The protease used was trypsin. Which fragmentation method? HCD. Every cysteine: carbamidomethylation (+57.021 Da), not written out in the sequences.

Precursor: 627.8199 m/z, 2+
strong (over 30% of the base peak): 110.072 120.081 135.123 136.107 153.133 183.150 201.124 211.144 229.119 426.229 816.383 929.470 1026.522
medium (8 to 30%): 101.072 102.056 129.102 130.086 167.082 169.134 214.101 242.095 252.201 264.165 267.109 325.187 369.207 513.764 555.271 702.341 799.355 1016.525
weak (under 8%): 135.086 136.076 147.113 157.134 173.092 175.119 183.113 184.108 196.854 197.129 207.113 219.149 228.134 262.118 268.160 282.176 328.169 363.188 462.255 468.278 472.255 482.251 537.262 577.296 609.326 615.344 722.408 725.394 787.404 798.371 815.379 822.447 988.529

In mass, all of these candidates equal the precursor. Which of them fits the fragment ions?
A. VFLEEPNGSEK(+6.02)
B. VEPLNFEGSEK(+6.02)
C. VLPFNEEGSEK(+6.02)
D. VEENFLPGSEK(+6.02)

Answer B: VEPLNFEGSEK(+6.02). b and y ion matches: 4 for A, 11 for B, 6 for C and 7 for D.

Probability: 0.99
Explained peaks: 153.133 -> y1, 282.176 -> y2, 369.207 -> y3, 426.229 -> y4, 555.271 -> y5, 702.341 -> y6, 816.383 -> y7, 929.470 -> y8, 1026.522 -> y9, 513.764 -> y9²⁺, 229.119 -> b2, 135.123 -> y1-H2O, 136.107 -> y1-NH3, 264.165 -> y2-H2O, 537.262 -> y5-H2O, 798.371 -> y7-H2O, 799.355 -> y7-NH3, 201.124 -> a2, 183.150 -> int PL-CO, 211.144 -> int PL, 228.134 -> int LN, 262.118 -> int NF, 325.187 -> int PLN, 472.255 -> int PLNF, 102.056 -> imm. E, 120.081 -> imm. F